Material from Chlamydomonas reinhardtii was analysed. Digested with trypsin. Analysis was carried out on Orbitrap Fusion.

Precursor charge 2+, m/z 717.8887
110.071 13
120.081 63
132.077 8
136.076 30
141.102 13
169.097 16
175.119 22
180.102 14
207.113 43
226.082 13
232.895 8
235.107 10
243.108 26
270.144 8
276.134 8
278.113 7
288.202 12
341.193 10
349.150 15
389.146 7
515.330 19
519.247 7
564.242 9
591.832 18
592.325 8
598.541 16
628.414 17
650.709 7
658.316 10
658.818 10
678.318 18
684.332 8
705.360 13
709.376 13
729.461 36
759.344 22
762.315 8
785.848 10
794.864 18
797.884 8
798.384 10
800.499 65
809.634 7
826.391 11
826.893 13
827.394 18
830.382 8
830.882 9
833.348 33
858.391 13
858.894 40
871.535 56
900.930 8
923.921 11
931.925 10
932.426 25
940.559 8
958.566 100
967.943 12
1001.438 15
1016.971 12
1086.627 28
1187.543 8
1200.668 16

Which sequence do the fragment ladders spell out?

The neutral mass of the precursor (m/z 717.8887, 2+) is 1433.763 Da.

y series (read from the C-terminus; start 19.018, water plus a proton):
y1 175.119: +156.101 = R
y2 288.202: +113.083 = L/I
y4 515.330: +227.128 = possibly A + R, or L/I + N, or Q + V
y5 628.414: +113.084 = L/I
y6 729.461: +101.047 = T
y7 800.499: +71.038 = A
y8 871.535: +71.036 = A
y9 958.566: +87.031 = S
y10 1086.627: +128.061 = Q
y11 1200.668: +114.041 = N
Last y ion to whole peptide (MH+): 234.10 = possibly A + Y, or F + S, or H + P

From a start of one proton (1.007), the b ions read from the N-terminal end:
b2 235.107: +234.100 = possibly A + Y, or F + S, or H + P
b3 349.150: +114.043 = N
b5 564.242: +215.092 = possibly N + T, or Q + S

Sequence with mass gaps: [gap 234.100]NQSAATL[gap 227.128]LR. Leu and Ile weigh the same, so both are written L.

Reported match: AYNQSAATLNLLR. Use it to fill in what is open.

Gap 234.100 -> AY (234.100)
Gap 227.128 -> NL (227.127)
Its calculated mass is 1433.763 Da, and the precursor gives 1433.763.

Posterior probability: 99%
Peaks accounted for:
136.076 → immonium Y
175.119 → y1
207.113 → a2
235.107 → b2
243.108 → int NQ
278.113 → int YN
288.202 → y2
349.150 → b3
515.330 → y4
564.242 → b5
591.832 → y11-H2O++
592.325 → y11-NH3++
628.414 → y5
709.376 → parent-NH3++
729.461 → y6
800.499 → y7
871.535 → y8
940.559 → y9-H2O
958.566 → y9
1086.627 → y10
1200.668 → y11